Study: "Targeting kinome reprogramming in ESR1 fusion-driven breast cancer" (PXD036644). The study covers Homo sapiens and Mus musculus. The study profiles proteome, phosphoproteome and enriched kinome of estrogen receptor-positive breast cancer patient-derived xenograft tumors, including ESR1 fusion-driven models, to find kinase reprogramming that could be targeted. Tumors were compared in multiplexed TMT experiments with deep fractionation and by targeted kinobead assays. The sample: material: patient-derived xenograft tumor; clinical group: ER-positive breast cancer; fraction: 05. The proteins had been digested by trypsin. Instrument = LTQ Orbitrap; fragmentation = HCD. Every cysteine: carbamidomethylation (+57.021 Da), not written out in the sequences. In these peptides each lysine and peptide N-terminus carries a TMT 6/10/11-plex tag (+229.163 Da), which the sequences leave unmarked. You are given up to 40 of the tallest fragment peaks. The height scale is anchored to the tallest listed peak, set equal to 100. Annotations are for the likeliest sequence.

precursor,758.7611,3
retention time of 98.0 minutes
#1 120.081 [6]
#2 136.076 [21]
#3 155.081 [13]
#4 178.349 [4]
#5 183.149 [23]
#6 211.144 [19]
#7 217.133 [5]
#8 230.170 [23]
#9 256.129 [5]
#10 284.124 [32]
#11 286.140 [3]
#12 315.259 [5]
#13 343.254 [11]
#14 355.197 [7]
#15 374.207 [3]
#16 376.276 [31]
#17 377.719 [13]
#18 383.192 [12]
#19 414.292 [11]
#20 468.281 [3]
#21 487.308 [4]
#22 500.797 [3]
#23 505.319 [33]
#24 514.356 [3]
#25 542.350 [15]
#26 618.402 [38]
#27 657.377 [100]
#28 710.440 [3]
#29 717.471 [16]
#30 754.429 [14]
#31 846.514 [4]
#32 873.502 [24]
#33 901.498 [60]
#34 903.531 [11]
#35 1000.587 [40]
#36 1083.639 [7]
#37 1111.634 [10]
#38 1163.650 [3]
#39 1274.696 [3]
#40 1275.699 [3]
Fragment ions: F immonium at 120.081; Y immonium at 136.076; internal PG at 155.081; internal PL-CO at 183.149; internal PL at 211.144; tag ion at 230.170; internal PGE at 284.124; internal GEV at 286.140; a1+ at 315.259; b1+ at 343.254; internal PLY at 374.207; y1+ at 376.276; internal PGEV at 383.192; b2+ at 414.292; y2-H2O+ at 487.308; y7++ at 500.797; y2+ at 505.319; a3+ at 514.356; b3+ at 542.350; y3+ at 618.402; b4+ at 657.377; y4+ at 717.471; b5+ at 754.429; y5+ at 846.514; a6+ at 873.502; b6+ at 901.498; y6+ at 903.531; y7+ at 1000.587; a8+ at 1083.639; b8+ at 1111.634; y8+ at 1163.650; b9+ at 1274.696; b9+ isotope at 1275.699
Putative IDs: {"LAQDPFPLYPGEVLEK": "very strong"}
Modifications: only the fixed ones; Theoretical neutral mass: 2273.2713 Da; Precursor mass error: -4.3 ppm; Explained intensity: 94%; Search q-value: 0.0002; Source protein: Major vault protein (MVP, Q14764); Protein's organism: Homo sapiens